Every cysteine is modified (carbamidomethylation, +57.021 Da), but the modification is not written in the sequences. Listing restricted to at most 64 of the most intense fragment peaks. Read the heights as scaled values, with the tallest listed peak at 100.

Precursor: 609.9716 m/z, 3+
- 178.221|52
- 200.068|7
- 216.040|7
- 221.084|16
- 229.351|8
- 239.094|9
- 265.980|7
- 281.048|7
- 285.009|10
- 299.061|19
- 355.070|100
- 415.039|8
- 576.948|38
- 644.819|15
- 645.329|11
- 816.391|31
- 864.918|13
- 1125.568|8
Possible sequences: {"VPDDIYK(gg)THLENNR": "90%"}
Modifications: a diglycine remnant of ubiquitin on K7 | Chemical formula: C78H122N24O27 | Explained intensity: 31% | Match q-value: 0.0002 | Taxon: Homo sapiens | Measured neutral mass: 1826.893 Da | Stretches of unproven order: D3-I5, K7-H9, L10-R14
Fragment assignments: y13^3 at 576.948, y12^2 at 816.391, y9^2 at 644.819, y13^2 at 864.918, y5 at 645.329, y8 at 1125.568

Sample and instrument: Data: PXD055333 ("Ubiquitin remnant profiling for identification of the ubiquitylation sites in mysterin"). Sample: Homo sapiens. Sample details: strain: HEK293T; material: cells; genotype: mysterin RING finger and RZ finger mutant (H4014N/H4509A) overexpression; extract: K-ε-GG ubiquitin remnant peptide enrichment. Digestion: trypsin. Fragment spectra were generated by HCD and measured on Orbitrap Fusion Lumos.